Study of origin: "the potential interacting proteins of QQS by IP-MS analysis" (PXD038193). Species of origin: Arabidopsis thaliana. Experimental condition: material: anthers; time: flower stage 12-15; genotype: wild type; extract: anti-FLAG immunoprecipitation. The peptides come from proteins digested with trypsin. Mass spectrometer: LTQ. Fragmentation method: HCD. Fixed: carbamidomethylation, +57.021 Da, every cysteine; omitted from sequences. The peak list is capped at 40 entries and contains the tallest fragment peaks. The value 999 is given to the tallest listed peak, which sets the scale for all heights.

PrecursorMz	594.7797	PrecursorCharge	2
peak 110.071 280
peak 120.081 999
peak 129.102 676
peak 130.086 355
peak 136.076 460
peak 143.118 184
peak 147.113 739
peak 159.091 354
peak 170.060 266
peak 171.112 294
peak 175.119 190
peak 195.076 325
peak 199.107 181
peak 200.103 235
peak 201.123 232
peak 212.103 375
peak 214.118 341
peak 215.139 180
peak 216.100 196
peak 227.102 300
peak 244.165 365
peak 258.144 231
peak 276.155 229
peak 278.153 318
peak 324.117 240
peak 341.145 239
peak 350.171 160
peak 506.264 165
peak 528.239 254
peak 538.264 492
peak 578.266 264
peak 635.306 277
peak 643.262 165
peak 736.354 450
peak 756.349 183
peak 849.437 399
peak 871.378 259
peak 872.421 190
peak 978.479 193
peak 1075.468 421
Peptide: IGFDLDHDEK
Confidence in the match: 0.99
Modified residues: none | Formula: C52H77N13O19 | Precursor mass error: -0.9 ppm | Share of listed intensity explained: 42% | Bond coverage: 8 of 9 | Observed mass: 1187.545 Da | Order not fixed by the main ion series: H7-D8
Peak assignments: immonium H 110.071 | immonium F 120.081 | y_1-H2O 129.102 | y_1-NH3 130.086 | a_2 143.118 | y_1 147.113 | b_2 171.112 | y_2-H2O 258.144 | y_2 276.155 | y_4 528.239 | y_5 643.262 | y_6 756.349 | y_7 871.378 | y_9 1075.468
Further peaks fit a co-eluting peptide: NPELTEEVMK [z=2] - b_2 212.103 | y_2 278.153 | b_3 341.145 | y_4 506.264 | y_5 635.306 | y_6 736.354 | y_7 849.437 | y_8 978.479